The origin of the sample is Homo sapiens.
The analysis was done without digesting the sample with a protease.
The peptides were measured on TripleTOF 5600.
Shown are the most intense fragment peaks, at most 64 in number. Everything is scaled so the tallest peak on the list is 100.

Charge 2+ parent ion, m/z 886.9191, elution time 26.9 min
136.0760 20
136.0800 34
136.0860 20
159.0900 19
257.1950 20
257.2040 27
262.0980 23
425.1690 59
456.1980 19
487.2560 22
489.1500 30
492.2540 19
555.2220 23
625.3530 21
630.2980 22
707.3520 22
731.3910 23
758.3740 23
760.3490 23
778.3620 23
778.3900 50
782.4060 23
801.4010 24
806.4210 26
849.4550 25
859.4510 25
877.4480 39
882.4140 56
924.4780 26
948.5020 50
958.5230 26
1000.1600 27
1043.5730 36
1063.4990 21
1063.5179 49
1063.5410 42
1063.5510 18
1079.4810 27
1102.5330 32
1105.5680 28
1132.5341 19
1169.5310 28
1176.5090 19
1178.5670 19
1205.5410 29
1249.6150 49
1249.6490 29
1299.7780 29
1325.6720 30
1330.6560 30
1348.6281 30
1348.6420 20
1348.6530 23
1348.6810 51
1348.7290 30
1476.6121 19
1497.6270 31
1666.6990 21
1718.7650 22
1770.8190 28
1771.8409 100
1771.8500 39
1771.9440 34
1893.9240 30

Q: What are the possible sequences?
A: {"FDKTQSAVADWVYNE": 0.99}

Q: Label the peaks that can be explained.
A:
  262.0980 y2
  425.1690 y3
  492.2540 b4
  707.3520 b6
  778.3620 b7
  877.4480 b8
  948.5020 b9
  1063.4990 b10
  1249.6150 b11
  1348.6530 b12
  760.3490 b7-H2O
  859.4510 b8-H2O
  1330.6560 b12-H2O
  849.4550 a8
  136.0760 immonium Y
  159.0900 immonium W

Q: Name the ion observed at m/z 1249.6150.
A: That's b11 at m/z 1249.6150, in other words the first 11 residues (FDKTQSAVADW), charge 1+.

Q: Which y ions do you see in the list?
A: y2 and y3.

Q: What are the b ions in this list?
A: b4, b6, b7, b8, b9, b10, b11 and b12.

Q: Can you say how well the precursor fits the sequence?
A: Using the theoretical m/z of 886.9099, one obtains an error of +10.3 ppm.